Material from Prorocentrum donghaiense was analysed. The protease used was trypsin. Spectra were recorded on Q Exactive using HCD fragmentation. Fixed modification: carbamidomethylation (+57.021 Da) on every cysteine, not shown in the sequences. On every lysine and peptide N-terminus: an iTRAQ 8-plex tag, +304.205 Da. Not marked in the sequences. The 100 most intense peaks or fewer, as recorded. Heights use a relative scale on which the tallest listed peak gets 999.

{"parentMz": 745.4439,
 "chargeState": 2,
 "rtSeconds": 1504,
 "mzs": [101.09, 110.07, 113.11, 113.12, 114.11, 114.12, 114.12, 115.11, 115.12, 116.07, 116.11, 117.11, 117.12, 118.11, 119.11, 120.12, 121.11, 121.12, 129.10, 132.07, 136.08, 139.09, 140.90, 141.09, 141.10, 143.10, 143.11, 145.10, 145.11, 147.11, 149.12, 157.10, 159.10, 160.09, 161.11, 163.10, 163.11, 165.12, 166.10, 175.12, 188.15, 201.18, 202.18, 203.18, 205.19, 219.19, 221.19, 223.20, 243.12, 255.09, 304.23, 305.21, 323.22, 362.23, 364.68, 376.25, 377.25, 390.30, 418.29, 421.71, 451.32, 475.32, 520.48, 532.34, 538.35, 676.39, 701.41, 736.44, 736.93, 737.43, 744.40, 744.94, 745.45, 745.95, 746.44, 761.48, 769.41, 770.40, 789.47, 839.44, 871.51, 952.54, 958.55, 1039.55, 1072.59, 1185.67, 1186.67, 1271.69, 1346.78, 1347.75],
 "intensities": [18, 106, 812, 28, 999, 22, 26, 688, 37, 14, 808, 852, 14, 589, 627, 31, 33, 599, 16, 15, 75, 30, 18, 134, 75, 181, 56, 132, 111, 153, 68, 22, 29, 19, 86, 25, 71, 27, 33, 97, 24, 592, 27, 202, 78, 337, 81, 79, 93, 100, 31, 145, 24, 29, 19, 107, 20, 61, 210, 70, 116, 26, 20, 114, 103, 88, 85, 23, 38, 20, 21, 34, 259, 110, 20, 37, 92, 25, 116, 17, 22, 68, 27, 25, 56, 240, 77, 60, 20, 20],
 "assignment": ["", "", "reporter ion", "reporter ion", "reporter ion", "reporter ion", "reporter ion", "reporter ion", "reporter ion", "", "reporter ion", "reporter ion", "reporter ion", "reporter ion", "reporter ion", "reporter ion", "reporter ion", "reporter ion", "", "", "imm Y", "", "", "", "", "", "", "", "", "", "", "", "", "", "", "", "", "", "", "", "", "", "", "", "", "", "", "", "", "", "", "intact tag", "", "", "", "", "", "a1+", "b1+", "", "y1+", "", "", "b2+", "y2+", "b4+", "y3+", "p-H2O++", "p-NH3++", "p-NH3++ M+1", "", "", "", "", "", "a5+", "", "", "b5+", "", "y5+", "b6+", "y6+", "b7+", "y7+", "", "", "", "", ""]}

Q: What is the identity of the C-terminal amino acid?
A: K, lysine.

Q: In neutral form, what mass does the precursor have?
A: The value is 1488.873 Da, the product of (m/z − 1.00728) and 2.

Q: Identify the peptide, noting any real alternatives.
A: LNSGLYSK (very strong, 99%)

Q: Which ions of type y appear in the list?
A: y1, y2, y3, y5, y6 and y7.

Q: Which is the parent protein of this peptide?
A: WW domain-containing protein (PCOR1329_LOCUS37123, A0ABN9TA95, Prorocentrum cordatum), residues 633 to 640 (not unique: other genes encoding it, 3).